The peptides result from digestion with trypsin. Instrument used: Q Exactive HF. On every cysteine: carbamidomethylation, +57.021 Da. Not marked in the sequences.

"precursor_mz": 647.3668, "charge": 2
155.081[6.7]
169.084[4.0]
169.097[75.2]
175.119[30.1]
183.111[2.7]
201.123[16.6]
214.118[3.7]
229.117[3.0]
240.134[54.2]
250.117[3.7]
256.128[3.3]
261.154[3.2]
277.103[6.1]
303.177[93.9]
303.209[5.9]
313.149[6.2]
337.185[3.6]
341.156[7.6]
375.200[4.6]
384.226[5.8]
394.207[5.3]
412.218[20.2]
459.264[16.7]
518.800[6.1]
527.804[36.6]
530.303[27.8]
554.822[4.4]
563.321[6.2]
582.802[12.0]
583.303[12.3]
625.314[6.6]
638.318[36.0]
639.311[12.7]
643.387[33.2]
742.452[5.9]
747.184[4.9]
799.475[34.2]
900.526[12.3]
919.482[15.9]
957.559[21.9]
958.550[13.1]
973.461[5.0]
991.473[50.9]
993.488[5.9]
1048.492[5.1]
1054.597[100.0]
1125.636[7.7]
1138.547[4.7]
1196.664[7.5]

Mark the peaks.
175.119 [y1], 459.264 [y5], 530.303 [y6], 643.387 [y7], 742.452 [y8], 799.475 [y9], 900.526 [y10], 1054.597 [y12], 527.804 [y12^2+], 1125.636 [y13], 563.321 [y13^2+], 1196.664 [y14], 169.097 [b2], 240.134 [b3], 337.185 [b4], 394.207 [b5], 518.800 [y12-H2O^2+], 155.081 [PG internal], 256.128 [PGT internal], 313.149 [PGTG internal], 412.218 [PGTGV internal]

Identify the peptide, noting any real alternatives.
PAAPGTGVIAGGAVR
Posterior probability: 99%
Alternative assignments: none found

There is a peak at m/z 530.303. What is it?
You are looking at y6 at m/z 530.303, which corresponds to the last 6 residues (AGGAVR), charge 1+.

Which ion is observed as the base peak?
Identity of m/z 1054.597: y12 - the last 12 residues (PGTGVIAGGAVR), charge 1+.

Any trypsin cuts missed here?
No, none.